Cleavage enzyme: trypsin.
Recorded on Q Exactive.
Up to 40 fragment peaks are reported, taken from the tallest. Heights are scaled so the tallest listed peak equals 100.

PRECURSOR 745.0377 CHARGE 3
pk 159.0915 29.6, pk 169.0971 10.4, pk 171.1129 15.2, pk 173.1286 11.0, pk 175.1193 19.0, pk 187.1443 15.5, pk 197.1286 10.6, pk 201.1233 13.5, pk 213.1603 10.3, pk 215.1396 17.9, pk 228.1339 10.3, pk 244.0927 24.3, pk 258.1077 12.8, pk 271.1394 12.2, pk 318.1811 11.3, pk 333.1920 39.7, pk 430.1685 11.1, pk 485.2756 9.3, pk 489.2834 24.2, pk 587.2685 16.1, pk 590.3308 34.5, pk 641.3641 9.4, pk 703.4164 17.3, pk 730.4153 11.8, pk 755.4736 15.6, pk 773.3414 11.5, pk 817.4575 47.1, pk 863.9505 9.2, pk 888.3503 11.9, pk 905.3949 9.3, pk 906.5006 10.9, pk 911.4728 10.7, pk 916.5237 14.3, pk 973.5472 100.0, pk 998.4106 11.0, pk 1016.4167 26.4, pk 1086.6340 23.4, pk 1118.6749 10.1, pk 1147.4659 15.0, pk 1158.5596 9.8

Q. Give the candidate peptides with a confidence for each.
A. LTEDQWDQMIGVNLTGVWK 99%

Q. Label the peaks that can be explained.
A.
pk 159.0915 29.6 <imm. W>, pk 169.0971 10.4 <?>, pk 171.1129 15.2 <internal IG>, pk 173.1286 11.0 <?>, pk 175.1193 19.0 <?>, pk 187.1443 15.5 <a2>, pk 197.1286 10.6 <b2-H2O>, pk 201.1233 13.5 <?>, pk 213.1603 10.3 <?>, pk 215.1396 17.9 <b2>, pk 228.1339 10.3 <internal NL>, pk 244.0927 24.3 <internal DQ>, pk 258.1077 12.8 <?>, pk 271.1394 12.2 <internal GVN>, pk 318.1811 11.3 <?>, pk 333.1920 39.7 <y2>, pk 430.1685 11.1 <?>, pk 485.2756 9.3 <?>, pk 489.2834 24.2 <y4>, pk 587.2685 16.1 <b5>, pk 590.3308 34.5 <y5>, pk 641.3641 9.4 <?>, pk 703.4164 17.3 <y6>, pk 730.4153 11.8 <?>, pk 755.4736 15.6 <?>, pk 773.3414 11.5 <b6>, pk 817.4575 47.1 <y7>, pk 863.9505 9.2 <?>, pk 888.3503 11.9 <?>, pk 905.3949 9.3 <?>, pk 906.5006 10.9 <?>, pk 911.4728 10.7 <?>, pk 916.5237 14.3 <y8>, pk 973.5472 100.0 <y9>, pk 998.4106 11.0 <b8-H2O>, pk 1016.4167 26.4 <?>, pk 1086.6340 23.4 <y10>, pk 1118.6749 10.1 <?>, pk 1147.4659 15.0 <b9>, pk 1158.5596 9.8 <?>

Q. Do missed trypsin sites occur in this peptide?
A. Zero missed sites.

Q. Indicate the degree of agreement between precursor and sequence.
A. Referenced to the computed m/z of 745.0368, the error is +1.2 ppm.